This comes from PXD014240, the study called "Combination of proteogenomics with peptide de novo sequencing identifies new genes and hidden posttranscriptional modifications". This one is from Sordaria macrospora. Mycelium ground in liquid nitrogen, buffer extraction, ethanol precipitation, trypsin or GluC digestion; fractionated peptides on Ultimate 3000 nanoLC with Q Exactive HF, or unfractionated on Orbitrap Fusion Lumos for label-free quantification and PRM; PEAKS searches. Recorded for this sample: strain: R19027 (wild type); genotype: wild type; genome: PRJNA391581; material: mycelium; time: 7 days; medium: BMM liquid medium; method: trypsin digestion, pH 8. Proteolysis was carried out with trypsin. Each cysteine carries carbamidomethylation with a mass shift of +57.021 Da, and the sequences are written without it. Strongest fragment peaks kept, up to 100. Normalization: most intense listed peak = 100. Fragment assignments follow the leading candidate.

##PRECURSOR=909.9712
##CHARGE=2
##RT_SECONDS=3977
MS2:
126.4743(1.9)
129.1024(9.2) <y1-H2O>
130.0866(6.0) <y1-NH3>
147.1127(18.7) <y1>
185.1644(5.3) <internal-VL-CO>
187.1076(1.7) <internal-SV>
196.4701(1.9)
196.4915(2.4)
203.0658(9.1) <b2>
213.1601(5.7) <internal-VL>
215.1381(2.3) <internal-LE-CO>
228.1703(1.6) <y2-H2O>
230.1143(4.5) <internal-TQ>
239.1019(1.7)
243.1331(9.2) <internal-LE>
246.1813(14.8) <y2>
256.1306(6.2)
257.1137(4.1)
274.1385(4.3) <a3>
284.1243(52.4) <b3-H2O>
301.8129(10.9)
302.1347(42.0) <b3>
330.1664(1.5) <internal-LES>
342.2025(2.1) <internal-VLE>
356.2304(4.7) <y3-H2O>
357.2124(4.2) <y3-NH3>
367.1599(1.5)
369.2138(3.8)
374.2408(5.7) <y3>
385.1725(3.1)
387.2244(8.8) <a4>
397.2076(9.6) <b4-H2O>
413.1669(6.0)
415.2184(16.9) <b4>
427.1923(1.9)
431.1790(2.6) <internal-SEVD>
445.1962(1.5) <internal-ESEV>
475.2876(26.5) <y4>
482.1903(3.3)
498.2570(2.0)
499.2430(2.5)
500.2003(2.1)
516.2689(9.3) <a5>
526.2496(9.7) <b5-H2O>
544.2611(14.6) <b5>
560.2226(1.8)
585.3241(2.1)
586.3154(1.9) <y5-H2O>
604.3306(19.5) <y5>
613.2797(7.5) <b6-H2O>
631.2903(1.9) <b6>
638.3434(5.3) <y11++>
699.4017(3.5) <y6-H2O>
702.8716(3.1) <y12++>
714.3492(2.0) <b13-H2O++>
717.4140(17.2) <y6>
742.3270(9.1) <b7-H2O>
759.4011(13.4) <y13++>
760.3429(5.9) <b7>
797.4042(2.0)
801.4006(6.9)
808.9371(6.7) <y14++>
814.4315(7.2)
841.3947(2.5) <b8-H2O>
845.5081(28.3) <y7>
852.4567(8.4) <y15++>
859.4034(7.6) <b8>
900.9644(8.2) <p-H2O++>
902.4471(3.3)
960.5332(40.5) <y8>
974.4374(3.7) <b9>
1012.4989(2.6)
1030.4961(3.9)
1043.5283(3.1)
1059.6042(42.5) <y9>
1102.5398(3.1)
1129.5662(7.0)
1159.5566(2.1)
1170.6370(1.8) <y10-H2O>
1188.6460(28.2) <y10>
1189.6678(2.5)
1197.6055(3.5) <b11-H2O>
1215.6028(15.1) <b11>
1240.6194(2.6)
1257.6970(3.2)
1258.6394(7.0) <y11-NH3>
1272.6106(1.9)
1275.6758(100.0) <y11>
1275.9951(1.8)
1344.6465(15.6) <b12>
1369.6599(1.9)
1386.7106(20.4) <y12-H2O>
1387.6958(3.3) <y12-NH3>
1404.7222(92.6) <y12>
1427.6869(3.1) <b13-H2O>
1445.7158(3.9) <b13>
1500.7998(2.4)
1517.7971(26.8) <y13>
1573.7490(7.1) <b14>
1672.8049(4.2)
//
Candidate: N[+0.9840]SVLESEVDKLETQVK
Confidence in the match: 0.99
Also possible: none
PTMs: deamidation on N1
Calculated monoisotopic mass: 1817.9258 Da
Explained intensity: 88%
Bond coverage: 15 of 15
From protein: Tropomyosin (SMACR_07536, A0A8S9A0W7)
Position in protein: 50-65
Taxon: Sordaria macrospora